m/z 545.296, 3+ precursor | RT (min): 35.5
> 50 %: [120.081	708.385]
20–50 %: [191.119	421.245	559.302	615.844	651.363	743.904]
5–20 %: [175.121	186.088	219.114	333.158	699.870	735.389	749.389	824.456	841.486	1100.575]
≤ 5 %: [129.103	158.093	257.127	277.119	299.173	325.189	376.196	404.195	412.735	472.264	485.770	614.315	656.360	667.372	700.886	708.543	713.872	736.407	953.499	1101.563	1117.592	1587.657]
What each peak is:
y1 +R 175.121
y6 841.486
y6++ 421.245
y7++ +E 485.770
y8 +F 1117.592
y8++ 559.302
y9++ +I 615.844
y10++ +A 651.363
y11++ +N 708.385
y12++ +A 743.904
b2 +FA 219.114
b3 +N 333.158
b4 +A 404.195
y1-NH3 158.093
y4-NH3 614.315
y6-NH3 824.456
y6-NH3++ 412.735
y7-NH3 953.499
y8-NH3 1100.575
y11-NH3++ 699.870
y12-NH3++ 735.389
a2 191.119
internal-AN 186.088
internal-ANA 257.127
internal-FE 277.119
internal-NAI 299.173
internal-PLWNR 667.372
Imm-F 120.081
Rank 1: FANAIFEPLWNRR, probability 99%
Calculated monoisotopic mass: 1632.8525 Da
Intensity explained: 93%
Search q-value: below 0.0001
Source protein: Glucose-6-phosphate 1-dehydrogenase (zwf, A0A4P6HU13)
Neutral mass: 1632.866 Da
Order taken from the database: P8-R12

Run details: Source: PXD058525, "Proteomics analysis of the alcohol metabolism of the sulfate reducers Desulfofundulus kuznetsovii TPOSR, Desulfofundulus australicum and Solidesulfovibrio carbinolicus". Sample conditions: material: cells; genotype: wild type; treatment: electron donor: methanol; dose: 20 mM; medium: sulfate basal medium with cobalt and vitamin B12; time: mid-exponential phase. Protein digestion was performed with trypsin. The instrument in this experiment was Orbitrap Exploris 480; ions were fragmented by HCD.